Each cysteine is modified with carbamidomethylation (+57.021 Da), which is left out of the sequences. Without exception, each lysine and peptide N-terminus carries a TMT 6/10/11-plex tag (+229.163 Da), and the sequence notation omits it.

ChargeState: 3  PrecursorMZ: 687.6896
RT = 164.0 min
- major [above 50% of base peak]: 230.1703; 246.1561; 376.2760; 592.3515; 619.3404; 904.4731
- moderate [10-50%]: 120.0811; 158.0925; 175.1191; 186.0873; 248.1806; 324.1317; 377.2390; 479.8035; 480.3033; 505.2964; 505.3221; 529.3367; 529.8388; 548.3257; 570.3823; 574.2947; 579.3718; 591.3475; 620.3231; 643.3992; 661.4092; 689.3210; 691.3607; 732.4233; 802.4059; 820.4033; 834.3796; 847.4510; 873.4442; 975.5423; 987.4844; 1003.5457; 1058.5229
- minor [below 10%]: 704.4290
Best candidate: FQNLDGVANALDNVDAR - 99%
Modified residues: only the fixed ones
Formula: C85[13C]4H142N25[15N]O30
Calculated monoisotopic mass: 2060.0490 Da
Mass error: -1.0 ppm
Share of listed intensity explained: 62%
Bond coverage: 14 of 16
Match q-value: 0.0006
Source protein: Ubiquitin-like modifier-activating enzyme 1 (UBA1, P22314)
Location: 565-581
Taxon: Homo sapiens
Observed mass: 2060.047 Da
Order not shown by the fragments: N13-D15
Annotated peaks: [(904.47, "b6"), (246.16, "y2"), (619.34, "b3"), (230.17, "intact tag"), (574.29, "y5"), (847.45, "b5"), (689.32, "y6"), (802.41, "y7"), (377.24, "b1"), (120.08, "imm(F)"), (505.30, "b2"), (175.12, "y1"), (1058.52, "y10"), (987.48, "y9"), (732.42, "b4"), (873.44, "y8"), (186.09, "internal AN"), (1003.55, "b7"), (591.35, "a3"), (158.09, "y1-NH3"), (975.54, "a7"), (704.43, "a4")]

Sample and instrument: In terms of species, the sample is from Homo sapiens. Recorded for this sample: material: lung tissue; clinical group: never-smoker lung adenocarcinoma without EGFR or ALK alteration; extract: tryptic peptides, high-pH reversed-phase fraction, global proteome; fraction: 14. The proteins had been digested by trypsin. Acquisition details: instrument Q Exactive, fragmentation HCD.